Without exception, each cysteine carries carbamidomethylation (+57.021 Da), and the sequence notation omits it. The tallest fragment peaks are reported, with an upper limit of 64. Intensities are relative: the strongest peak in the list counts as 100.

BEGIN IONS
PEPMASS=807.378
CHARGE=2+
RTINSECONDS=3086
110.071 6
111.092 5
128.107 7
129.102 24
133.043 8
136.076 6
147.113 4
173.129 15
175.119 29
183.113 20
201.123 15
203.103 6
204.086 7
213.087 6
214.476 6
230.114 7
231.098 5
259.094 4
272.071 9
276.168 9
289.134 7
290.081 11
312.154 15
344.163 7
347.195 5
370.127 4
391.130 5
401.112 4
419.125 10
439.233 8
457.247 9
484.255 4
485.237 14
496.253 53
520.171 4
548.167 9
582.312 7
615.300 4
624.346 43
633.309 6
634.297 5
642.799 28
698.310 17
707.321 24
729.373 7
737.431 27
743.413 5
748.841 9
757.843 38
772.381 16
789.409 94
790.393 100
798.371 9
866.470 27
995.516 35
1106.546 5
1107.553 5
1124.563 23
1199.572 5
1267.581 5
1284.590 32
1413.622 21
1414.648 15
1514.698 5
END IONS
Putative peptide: VTECEEEIKGYTR, very high, 99%
Elemental formula: C67H108N18O26S
Monoisotopic mass: 1612.7403 Da
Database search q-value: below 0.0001
Protein match: Tropomyosin (DPMN_114642, A0A9D4QRY0)
Protein positions: 78-90
Observed mass: 1612.741 Da
Marked peaks: 175.119: y1, 276.168: y2, 439.233: y3, 496.253: y4, 624.346: y5, 737.431: y6, 866.470: y7, 995.516: y8, 1124.563: y9, 1284.590: y10, 642.799: y10(2+), 1413.622: y11, 707.321: y11(2+), 757.843: y12(2+), 201.123: b2, 1106.546: y9-H2O, 698.310: y11-H2O(2+), 748.841: y12-H2O(2+), 183.113: b2-H2O, 312.154: b3-H2O, 173.129: a2, 798.371: precursor-H2O(2+), 203.103: internal TE-CO, 213.087: internal TE-H2O, 231.098: internal TE, 259.094: internal EE, 272.071: internal EC-H2O, 290.081: internal EC, 391.130: internal TEC, 401.112: internal ECE-H2O, 419.125: internal ECE, 520.171: internal TECE, 548.167: internal ECEE, 133.043: imm C(cam), 136.076: imm Y, 1107.553: y9-H2O M+1

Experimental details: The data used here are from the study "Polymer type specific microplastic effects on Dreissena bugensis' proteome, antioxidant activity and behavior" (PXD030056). The analysed material came from Dreissena rostriformis bugensis. Experimental condition: material: digestive gland. Protein cleavage by trypsin. MS used: Q Exactive HF-X.